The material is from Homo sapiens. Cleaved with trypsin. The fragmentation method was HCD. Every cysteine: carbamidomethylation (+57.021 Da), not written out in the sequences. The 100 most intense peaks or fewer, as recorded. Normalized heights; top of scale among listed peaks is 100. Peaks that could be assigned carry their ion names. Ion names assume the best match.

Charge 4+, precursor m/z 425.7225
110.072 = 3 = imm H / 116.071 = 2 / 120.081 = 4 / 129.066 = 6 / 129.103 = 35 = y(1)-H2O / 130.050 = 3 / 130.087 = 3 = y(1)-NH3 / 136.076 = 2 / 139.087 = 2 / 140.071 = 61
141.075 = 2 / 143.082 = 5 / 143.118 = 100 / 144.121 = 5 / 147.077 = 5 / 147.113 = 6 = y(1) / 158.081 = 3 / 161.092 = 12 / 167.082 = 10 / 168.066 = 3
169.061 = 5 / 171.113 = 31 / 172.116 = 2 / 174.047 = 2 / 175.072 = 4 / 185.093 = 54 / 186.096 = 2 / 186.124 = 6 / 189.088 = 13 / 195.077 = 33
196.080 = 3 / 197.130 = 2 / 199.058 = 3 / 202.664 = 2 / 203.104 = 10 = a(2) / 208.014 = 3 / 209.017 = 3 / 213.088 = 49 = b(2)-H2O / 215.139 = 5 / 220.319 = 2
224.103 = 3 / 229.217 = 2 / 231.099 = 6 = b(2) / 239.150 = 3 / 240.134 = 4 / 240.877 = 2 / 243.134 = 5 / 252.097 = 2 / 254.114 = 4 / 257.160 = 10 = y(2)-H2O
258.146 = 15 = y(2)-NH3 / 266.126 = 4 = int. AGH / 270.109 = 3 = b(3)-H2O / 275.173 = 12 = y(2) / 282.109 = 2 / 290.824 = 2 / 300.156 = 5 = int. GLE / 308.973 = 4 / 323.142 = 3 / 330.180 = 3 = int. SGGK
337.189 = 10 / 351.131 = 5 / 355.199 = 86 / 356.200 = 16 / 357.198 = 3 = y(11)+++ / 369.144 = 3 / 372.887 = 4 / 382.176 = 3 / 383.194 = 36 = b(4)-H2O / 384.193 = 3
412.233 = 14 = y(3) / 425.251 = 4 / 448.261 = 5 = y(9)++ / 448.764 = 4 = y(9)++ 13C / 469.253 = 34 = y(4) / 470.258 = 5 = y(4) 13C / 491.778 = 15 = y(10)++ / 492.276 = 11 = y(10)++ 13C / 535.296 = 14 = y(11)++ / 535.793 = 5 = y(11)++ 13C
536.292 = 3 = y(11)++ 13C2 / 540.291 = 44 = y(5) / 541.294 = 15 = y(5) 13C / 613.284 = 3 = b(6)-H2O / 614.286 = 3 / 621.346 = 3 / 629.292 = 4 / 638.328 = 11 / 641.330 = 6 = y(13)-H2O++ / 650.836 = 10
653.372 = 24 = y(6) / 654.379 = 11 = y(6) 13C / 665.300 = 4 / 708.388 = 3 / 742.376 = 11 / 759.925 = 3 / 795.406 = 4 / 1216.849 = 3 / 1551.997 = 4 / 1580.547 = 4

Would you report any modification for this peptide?
No, none.

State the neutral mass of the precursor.
M = (m/z − 1.00728) × 4 = 1698.861 Da.

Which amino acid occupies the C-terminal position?
K, that is, lysine.

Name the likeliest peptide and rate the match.
ETGLETSSGGKLAGHQK (prob. 99%)